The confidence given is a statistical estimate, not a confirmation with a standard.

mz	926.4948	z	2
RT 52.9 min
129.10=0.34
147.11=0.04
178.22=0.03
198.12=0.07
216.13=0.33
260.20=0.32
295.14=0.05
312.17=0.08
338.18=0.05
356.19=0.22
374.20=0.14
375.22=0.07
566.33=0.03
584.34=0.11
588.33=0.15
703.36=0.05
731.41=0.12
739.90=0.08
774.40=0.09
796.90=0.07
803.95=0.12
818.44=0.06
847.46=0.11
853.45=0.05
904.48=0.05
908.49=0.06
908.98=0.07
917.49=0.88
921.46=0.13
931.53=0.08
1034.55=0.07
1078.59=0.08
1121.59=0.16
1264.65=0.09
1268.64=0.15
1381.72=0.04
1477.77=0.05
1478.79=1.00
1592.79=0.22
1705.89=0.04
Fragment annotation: 129.10 = y1-H2O, 147.11 = y1, 198.12 = SK-H2O internal, 216.13 = SK internal, 260.20 = y2, 356.19 = b4-H2O, 374.20 = b4, 375.22 = y3, 566.33 = b6-H2O, 584.34 = b6, 588.33 = y5, 703.36 = y6, 731.41 = b7, 739.90 = y13++, 774.40 = y7, 796.90 = b15++, 803.95 = y14++, 818.44 = b8, 847.46 = y15++, 853.45 = b16++, 917.49 = precursor-H2O++, 921.46 = y8, 931.53 = b9, 1034.55 = y9, 1078.59 = b10, 1121.59 = y10, 1264.65 = b12, 1268.64 = y11, 1381.72 = y12, 1477.77 = b14, 1478.79 = y13, 1592.79 = b15, 1705.89 = b16
Likeliest peptide: GTSKPIFSLFADNVDLK
Certainty: 0.99
Mods: none
Chemical formula: C85H134N20O26
Mass error: -1.5 ppm
Observed mass: 1850.975 Da
Stretches of unproven order: G1-T2, N13-V14

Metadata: Sample details: run type: standard. The experiment used HCD for fragmentation. Origin: chemical peptide synthesis.